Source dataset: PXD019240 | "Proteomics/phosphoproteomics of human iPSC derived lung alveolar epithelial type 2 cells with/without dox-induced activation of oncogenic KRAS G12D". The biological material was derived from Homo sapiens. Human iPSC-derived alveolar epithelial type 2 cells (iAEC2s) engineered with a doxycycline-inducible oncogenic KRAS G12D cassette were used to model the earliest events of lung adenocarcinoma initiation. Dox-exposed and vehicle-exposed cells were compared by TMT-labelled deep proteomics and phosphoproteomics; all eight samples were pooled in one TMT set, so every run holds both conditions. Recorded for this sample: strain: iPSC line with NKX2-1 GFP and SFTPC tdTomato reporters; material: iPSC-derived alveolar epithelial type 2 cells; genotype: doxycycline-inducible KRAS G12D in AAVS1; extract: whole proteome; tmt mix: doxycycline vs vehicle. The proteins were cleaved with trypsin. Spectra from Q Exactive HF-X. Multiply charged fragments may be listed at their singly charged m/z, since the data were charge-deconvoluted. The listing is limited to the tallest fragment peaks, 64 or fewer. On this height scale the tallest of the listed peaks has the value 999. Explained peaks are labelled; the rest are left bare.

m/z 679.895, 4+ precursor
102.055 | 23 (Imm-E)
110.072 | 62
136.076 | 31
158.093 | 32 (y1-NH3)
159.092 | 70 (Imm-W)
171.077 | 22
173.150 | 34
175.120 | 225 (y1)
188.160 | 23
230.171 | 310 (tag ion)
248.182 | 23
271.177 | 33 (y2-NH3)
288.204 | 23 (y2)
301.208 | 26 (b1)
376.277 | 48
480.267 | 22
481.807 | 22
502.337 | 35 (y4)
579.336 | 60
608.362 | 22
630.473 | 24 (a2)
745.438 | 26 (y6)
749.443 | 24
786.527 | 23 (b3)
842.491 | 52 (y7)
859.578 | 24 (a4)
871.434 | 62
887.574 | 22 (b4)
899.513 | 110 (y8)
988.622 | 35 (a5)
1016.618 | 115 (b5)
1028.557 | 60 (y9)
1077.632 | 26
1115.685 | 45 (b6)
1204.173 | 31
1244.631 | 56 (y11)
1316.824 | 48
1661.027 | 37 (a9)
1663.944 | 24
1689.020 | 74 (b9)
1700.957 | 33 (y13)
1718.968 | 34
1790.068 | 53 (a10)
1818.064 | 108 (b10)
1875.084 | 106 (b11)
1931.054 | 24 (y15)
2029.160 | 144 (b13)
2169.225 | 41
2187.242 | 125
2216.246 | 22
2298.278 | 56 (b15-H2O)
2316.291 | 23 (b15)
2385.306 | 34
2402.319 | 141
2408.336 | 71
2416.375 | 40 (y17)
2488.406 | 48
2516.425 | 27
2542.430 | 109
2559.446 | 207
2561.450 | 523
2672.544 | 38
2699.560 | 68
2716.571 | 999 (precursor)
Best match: (+229.16)-AK(+229.16)QTEVK(+229.16)SEEGPGWTILR (99%)
Modifications: a TMT 6/10/11-plex tag on the N-terminus, a TMT 6/10/11-plex tag on K2 and a TMT 6/10/11-plex tag on K7; Elemental formula: C113[13C]12H205N28[15N]3O35; Calculated monoisotopic mass: 2715.5528 Da; Share of listed intensity explained: 60%; Source protein: RRP15-like protein (RRP15, Q9Y3B9); Neutral mass: 2715.551 Da; Order not fixed by the main ion series: K2-Q3, S8-E9